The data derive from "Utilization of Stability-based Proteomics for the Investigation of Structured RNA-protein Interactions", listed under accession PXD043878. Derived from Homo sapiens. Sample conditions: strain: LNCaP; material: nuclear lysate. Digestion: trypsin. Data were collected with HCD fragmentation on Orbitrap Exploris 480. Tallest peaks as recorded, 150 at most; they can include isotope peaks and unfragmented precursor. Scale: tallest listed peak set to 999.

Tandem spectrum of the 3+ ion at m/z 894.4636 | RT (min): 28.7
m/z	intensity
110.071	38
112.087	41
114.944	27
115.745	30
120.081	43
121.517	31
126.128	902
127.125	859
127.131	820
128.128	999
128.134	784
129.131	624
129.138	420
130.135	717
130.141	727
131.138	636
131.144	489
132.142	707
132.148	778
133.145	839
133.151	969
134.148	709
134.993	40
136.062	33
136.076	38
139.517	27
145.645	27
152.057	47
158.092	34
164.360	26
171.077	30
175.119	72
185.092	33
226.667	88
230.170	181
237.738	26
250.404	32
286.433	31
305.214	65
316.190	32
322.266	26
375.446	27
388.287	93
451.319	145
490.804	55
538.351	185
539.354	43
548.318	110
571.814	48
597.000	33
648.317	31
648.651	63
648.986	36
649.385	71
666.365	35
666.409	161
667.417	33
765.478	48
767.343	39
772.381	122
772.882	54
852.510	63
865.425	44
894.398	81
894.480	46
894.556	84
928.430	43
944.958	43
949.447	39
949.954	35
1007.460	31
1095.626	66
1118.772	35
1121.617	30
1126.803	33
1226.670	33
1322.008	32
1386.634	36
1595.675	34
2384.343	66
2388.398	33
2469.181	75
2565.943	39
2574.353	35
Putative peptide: (tmtpro)-GK(tmtpro)ADDMSDDQGTSVQSK(tmtpro) (99%)
PTMs: a TMTpro tag on the N-terminus, a TMTpro tag on K2 and a TMTpro tag on K17 | Formula: C92[13C]21H188N24[15N]6O41S | Calculated monoisotopic mass: 2680.3796 Da | Mass error: -3.9 ppm | Matched intensity: 85% | Bonds covered: 9 of 16 | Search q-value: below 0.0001 | Protein match: Chromatin assembly factor 1 subunit A (CHAF1A, Q13111) | Residues: 48-64 | Measured neutral mass: 2680.369 Da | Residues the ladder does not order: G1-D4, S7-D9, Q10-T12
Fragment assignments: 128.128 = reporter, 133.151 = reporter, 126.128 = reporter, 127.125 = reporter, 133.145 = reporter, 127.131 = reporter, 128.134 = reporter, 132.148 = reporter, 130.141 = reporter, 130.135 = reporter, 134.148 = reporter, 132.142 = reporter, 131.138 = reporter, 129.131 = reporter, 131.144 = reporter, 129.138 = reporter, 538.351 = y2, 666.409 = y3, 451.319 = y1, 772.381 = b9 2+, 548.318 = b5 2+, 649.385 = y3-NH3, 1095.626 = b5, 305.214 = cleaved tag, 852.510 = y5, 490.804 = b4 2+, 772.882 = b9 2+ 13C, 765.478 = y4, 539.354 = y2 13C, 667.417 = y3 13C, 1226.670 = b6, 1121.617 = y8-NH3